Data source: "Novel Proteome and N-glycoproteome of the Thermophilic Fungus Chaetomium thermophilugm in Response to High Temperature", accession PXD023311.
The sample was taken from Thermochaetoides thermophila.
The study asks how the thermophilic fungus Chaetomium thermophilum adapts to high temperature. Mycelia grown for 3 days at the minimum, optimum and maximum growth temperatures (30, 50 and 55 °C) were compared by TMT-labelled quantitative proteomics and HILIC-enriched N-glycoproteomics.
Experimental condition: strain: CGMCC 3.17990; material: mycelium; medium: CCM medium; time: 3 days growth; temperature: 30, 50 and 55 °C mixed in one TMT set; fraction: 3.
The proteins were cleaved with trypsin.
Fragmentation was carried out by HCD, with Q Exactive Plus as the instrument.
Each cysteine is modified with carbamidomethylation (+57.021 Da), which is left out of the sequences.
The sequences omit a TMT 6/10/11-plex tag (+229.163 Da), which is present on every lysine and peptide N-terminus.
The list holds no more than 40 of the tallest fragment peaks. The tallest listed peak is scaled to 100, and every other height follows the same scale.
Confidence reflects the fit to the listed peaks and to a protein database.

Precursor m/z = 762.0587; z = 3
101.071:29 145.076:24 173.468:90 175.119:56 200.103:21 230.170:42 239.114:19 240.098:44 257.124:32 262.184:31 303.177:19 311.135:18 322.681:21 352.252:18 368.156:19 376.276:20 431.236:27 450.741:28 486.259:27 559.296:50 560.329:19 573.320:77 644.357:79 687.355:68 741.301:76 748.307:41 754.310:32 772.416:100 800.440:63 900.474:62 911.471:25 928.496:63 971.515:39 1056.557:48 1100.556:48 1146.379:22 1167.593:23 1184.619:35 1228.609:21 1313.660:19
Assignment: QSQAQQAQ[Deamidated]QQQLQQQQR
Confidence: 0.99
Modified residues: deamidation on Q8
Elemental formula: C89[13C]4H155N32[15N]O34
Precursor mass error: +1.0 ppm
Backbone bonds with an ion: 14 of 16
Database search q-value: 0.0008
Order not fixed by the main ion series: Q1-Q3
Interpreted peaks:
101.071 29 Imm-Q
145.076 24 unknown
173.468 90 unknown
175.119 56 y1
200.103 21 internal QA
230.170 42 tag ion
239.114 19 unknown
240.098 44 unknown
257.124 32 internal QQ
262.184 31 unknown
303.177 19 y2
311.135 18 unknown
322.681 21 unknown
352.252 18 unknown
368.156 19 unknown
376.276 20 unknown
431.236 27 y3
450.741 28 unknown
486.259 27 unknown
559.296 50 y4
560.329 19 unknown
573.320 77 b3
644.357 79 b4
687.355 68 y5
741.301 76 unknown
748.307 41 unknown
754.310 32 unknown
772.416 100 b5
800.440 63 y6
900.474 62 b6
911.471 25 y7-NH3
928.496 63 y7
971.515 39 b7
1056.557 48 y8
1100.556 48 b8
1146.379 22 unknown
1167.593 23 y9-NH3
1184.619 35 y9
1228.609 21 b9
1313.660 19 y10